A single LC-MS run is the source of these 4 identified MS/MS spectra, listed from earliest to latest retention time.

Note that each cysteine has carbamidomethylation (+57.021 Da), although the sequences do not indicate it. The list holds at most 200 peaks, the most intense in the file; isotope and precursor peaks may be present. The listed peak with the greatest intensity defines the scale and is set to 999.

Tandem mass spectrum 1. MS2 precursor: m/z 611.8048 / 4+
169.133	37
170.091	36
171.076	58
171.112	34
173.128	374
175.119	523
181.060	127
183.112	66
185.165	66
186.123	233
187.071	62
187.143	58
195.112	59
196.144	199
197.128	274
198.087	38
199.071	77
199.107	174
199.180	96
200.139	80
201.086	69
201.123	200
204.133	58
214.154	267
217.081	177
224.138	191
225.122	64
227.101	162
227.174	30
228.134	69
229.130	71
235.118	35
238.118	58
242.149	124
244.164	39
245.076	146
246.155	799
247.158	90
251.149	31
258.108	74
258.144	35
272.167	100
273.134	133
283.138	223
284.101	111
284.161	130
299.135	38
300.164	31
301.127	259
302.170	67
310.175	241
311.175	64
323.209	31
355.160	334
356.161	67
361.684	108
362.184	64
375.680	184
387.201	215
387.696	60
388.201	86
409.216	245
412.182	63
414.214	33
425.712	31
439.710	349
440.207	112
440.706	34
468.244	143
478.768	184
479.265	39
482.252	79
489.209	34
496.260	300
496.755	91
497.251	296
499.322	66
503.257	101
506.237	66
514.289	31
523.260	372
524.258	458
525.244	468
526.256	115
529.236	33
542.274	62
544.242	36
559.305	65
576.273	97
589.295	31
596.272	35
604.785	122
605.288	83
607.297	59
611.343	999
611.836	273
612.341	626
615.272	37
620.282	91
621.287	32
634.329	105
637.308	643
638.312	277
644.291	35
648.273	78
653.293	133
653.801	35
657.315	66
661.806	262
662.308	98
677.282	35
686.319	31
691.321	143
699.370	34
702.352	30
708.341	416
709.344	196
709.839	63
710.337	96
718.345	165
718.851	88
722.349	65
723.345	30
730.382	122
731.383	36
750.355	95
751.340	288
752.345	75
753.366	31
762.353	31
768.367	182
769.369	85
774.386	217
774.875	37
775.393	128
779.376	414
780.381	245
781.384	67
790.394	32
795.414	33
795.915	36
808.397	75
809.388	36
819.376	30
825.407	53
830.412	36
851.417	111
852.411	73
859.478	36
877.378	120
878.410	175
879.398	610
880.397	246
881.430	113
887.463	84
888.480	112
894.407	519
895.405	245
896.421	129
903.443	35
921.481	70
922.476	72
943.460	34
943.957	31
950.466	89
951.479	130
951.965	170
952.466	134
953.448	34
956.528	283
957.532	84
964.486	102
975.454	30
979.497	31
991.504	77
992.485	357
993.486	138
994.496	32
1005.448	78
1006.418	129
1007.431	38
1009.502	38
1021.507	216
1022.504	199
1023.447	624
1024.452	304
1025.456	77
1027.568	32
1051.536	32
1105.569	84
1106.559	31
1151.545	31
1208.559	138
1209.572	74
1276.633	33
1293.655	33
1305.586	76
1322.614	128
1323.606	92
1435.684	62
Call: QLYHPEQIINGKEDAANNYAR 99%
Explained peaks: y2 246.155; y5 637.308; y9 1023.447; b7-NH3 879.398; y1 175.119; y8 894.407; b4-NH3 525.244; b4-H2O 524.258; y6 708.341; y7 779.376; y4 523.260; b8-NH3 992.485; b7-H2O^2 439.710; internal PEQ 355.160; y9+i 1024.452; b6-NH3 751.340; y5+i 638.312; a2 214.154; y12^2 661.806; internal YH 301.127; b7-NH3+i 880.397; y8+i 895.405; y3 409.216; y7+i 780.381; internal GK 186.123; b3-H2O 387.201; y6+i 709.344; b2-H2O 224.138; b6-H2O^2 375.680; b6 768.367; internal ED-CO 217.081; b7-H2O 878.410; internal PE-CO 199.107; y17^2 951.965; y13^2 718.345; internal PE 227.101; internal ED 245.076; internal PEQI 468.244; b8-NH3+i 993.486; y11 1208.559; y17^2+i 952.466; internal YH-CO 273.134; y12-NH3^2 653.293; b7 896.421; y9-NH3 1006.418; y12 1322.614; b2 242.149; y11^2 604.785; y8-NH3 877.378; y12^2+i 662.308; y10^2 576.273; internal II-CO 199.180; b6-H2O 750.355; y12+i 1323.606; y5-NH3 620.282; y2+i 247.158; y13^2+i 718.851; b3-H2O+i 388.201; b6+i 769.369; b9-NH3 1105.569; y11^2+i 605.288; internal IN-CO 200.139; y9+2i 1025.456; b8-H2O 991.504; y12-NH3 1305.586; b6-NH3+i 752.345; internal EQ 258.108; y11+i 1209.572; y2-NH3 229.130; internal IN 228.134; internal PEQ+i 356.161; y7+2i 781.384; y4-NH3 506.237; b2-NH3 225.122; b4 542.274; internal DA 187.071; y13 1435.684; precursor-H2O^4 607.297; b8 1009.502; y15-NH3^2 830.412; y16^2 903.443; y11-NH3^2 596.272; y12-NH3^2+i 653.801; internal HP 235.118; internal KE 258.144; y17-NH3^2 943.460; b11-NH3 1276.633; b11 1293.655; internal LYH 414.214; b8-NH3+2i 994.496; y5-NH3+i 621.287; y17-NH3^2+i 943.957; y7-NH3 762.353; y10 1151.545; internal NGK 300.164; internal II 227.174

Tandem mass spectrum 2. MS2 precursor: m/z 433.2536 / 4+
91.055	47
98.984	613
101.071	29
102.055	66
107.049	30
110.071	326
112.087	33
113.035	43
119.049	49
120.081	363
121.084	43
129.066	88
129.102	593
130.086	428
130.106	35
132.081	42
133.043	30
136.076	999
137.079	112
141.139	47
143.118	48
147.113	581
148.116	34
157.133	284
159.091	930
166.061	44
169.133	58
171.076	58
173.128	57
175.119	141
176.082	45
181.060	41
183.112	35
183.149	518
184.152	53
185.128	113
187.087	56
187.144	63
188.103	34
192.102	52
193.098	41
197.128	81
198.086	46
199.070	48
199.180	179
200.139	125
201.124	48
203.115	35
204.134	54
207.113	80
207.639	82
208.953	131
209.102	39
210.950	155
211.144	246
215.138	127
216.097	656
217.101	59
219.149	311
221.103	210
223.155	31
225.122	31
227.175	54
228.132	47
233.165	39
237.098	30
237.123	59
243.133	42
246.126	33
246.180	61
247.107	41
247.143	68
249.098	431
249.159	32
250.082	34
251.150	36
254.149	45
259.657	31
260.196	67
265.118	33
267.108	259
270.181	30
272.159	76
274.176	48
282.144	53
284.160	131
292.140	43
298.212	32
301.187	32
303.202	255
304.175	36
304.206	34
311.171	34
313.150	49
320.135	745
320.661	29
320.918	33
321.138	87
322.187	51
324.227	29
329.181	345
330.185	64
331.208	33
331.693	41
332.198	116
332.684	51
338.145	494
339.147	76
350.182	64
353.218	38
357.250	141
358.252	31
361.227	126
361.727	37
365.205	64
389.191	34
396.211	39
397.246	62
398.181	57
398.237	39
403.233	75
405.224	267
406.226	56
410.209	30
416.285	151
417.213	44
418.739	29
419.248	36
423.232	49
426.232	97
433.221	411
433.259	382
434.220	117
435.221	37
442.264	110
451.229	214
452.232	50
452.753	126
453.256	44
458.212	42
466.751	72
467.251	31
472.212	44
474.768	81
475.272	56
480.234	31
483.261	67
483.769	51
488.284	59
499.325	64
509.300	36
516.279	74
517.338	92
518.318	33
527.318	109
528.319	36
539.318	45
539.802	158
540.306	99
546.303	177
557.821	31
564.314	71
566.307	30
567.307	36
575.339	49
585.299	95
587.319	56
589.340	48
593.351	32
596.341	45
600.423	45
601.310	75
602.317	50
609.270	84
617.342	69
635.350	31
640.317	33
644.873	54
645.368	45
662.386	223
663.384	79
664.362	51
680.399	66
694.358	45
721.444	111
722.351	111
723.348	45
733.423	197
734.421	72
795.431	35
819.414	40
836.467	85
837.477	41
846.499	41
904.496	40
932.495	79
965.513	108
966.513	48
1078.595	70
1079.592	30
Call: TNIIPIIEDARHPLK 99%
Explained peaks: b2 216.097; y1-H2O 129.102; y1 147.113; y1-NH3 130.086; b3 329.181; imm. H 110.071; y9^2 539.802; y3 357.250; y6^2 361.227; y6 721.444; b4 442.264; y8 965.513; y9^2+i 540.306; y7 836.467; y9 1078.595; y8^2 483.261; y2 260.196; imm. E 102.055; b3+i 330.185; internal ARH 365.205; b2+i 217.101; y11^2 644.873; b2-NH3 199.070; y8+i 966.513; b2-H2O 198.086; b5 539.318; y10^2 596.341; internal EDAR 472.212; y7+i 837.477; y6^2+i 361.727; y1-H2O+i 130.106; y1+i 148.116; b3-H2O 311.171; a2 188.103; imm. R-NH3 112.087; a3 301.187; internal DARH 480.234; y3+i 358.252; y9+i 1079.592; y7^2 418.739; internal IIP 324.227

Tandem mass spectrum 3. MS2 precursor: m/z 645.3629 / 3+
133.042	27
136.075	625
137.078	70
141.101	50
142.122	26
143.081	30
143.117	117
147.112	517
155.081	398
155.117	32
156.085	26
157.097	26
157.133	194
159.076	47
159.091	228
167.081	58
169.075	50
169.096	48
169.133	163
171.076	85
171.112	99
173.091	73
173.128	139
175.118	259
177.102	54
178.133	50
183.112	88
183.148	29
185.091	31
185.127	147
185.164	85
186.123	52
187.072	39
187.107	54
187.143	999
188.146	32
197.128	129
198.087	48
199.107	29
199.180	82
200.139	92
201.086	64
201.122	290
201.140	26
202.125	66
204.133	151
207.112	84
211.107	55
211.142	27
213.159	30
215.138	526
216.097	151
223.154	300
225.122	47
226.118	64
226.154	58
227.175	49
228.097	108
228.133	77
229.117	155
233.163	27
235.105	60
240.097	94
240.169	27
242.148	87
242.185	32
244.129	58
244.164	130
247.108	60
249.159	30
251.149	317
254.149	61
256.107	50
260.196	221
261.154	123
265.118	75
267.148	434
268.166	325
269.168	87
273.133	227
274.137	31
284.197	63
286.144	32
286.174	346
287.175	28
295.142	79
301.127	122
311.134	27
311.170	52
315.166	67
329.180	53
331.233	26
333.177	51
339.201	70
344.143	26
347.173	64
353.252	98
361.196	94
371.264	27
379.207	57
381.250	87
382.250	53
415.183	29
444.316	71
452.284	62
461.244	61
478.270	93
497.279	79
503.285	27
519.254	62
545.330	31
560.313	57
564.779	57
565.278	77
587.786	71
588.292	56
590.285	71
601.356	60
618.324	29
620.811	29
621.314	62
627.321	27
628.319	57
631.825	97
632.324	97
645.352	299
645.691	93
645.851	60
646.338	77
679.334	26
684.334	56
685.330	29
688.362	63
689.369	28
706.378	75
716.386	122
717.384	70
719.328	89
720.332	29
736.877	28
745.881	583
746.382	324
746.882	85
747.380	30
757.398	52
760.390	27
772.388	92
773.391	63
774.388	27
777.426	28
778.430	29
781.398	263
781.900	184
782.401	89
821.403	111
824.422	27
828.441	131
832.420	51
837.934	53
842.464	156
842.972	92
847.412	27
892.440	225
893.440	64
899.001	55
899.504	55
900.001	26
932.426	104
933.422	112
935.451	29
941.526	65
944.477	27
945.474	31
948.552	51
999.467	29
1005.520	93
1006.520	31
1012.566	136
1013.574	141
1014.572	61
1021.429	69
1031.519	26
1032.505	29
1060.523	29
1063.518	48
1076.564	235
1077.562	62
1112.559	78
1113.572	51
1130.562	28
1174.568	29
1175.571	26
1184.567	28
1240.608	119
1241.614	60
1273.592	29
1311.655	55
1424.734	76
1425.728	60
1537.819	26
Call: HLQLAIRGDEELDALIK 99%
Explained peaks: y3^2 187.143; b13^2 745.881; y1 147.112; b13^2+i 746.382; b2 251.149; a2 223.154; b14^2 781.398; y2 260.196; b14^2+i 781.900; y15^2 842.464; b11^2 631.825; b11^2+i 632.324; b3-H2O 361.196; y15^2+i 842.972; b14-H2O^2 772.388; b14^2+2i 782.401; b13^2+2i 746.882; y4 444.316; b12^2 688.362; y11-NH3^2 621.314; b3 379.207; y16^2+i 899.504; y16^2 899.001; b15^2 837.934; y2-H2O 242.185; b13^2+3i 747.380; y14^2 778.430; b13-H2O^2 736.877; y16^2+2i 900.001

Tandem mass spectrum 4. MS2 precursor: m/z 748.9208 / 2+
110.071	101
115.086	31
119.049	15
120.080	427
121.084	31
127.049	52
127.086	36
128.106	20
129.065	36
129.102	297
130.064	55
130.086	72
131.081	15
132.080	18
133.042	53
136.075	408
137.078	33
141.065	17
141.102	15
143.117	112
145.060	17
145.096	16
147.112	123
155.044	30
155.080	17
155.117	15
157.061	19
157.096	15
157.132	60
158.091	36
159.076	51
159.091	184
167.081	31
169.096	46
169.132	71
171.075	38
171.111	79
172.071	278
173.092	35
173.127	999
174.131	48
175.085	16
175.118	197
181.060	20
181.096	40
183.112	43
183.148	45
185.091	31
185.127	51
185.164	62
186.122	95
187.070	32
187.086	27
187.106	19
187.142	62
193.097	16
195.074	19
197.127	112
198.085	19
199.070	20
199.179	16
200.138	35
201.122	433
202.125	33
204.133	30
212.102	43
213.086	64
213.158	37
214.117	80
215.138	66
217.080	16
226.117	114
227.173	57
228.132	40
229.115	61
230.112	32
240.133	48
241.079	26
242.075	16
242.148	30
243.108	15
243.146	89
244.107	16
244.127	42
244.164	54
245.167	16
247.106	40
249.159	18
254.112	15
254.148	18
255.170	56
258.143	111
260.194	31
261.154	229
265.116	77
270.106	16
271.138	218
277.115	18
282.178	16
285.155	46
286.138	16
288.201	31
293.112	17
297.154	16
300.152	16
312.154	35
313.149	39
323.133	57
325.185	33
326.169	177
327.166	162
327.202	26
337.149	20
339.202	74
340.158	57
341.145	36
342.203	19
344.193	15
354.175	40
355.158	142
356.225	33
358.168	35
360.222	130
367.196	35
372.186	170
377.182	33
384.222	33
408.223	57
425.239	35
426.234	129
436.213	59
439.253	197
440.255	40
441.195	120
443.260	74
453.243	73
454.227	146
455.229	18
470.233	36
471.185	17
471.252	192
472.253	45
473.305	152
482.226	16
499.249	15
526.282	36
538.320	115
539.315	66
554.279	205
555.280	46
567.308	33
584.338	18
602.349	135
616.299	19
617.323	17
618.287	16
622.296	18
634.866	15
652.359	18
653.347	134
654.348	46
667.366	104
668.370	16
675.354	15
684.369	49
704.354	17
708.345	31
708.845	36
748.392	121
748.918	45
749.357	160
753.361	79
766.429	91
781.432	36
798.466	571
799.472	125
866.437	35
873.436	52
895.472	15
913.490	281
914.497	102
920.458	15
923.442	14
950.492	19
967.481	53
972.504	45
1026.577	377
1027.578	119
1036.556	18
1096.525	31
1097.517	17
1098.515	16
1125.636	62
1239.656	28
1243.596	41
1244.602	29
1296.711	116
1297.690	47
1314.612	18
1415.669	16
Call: SIGNVIDPVELVNK 99%
Explained peaks: a2 173.127; y7 798.466; b2 201.122; y9 1026.577; y1-H2O 129.102; y8 913.490; internal GN 172.071; y2 261.154; internal GNV 271.138; internal PVEL 439.253; b5 471.252; internal IDP 326.169; b4 372.186; y4 473.305; b5-NH3 454.227; b4-NH3 355.158; y5 602.349; y3 360.222; y7+i 799.472; y1 147.112; internal DPVE 441.195; y9+i 1027.578; y12 1296.711; internal PVELV 538.320; internal IG-CO 143.117; internal PV 197.127; b3 258.143; y8+i 914.497; internal NV-CO 186.122; y2-H2O 243.146; internal NV 214.117; internal IG 171.111; a5 443.260; b5-H2O 453.243; y1-NH3 130.086; internal PV-CO 169.132; internal DP 213.086; internal VI-CO 185.164; y10 1125.636; internal ID 229.115; a2+i 174.131; b3-H2O 240.133; internal IGN 285.155; precursor^2 748.918; b5+i 472.253; b2-H2O 183.112; y2-NH3 244.127; b4-H2O 354.175; internal PVEL+i 440.255; internal VI 213.158; internal DPV 312.154; internal VIDP 425.239; b2+i 202.125; b6-NH3 567.308; internal IGNV 384.222; internal DP-CO 185.091; internal NVI 327.202; internal PVELVN 652.359; b6 584.338; b5-NH3+i 455.229; a4 344.193

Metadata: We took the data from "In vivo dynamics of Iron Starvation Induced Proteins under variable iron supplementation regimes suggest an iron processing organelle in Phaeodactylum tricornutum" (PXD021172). Organism of origin: Phaeodactylum tricornutum. Conditions of this sample: material: cells. The protease here was trypsin. Measured on Q Exactive Plus.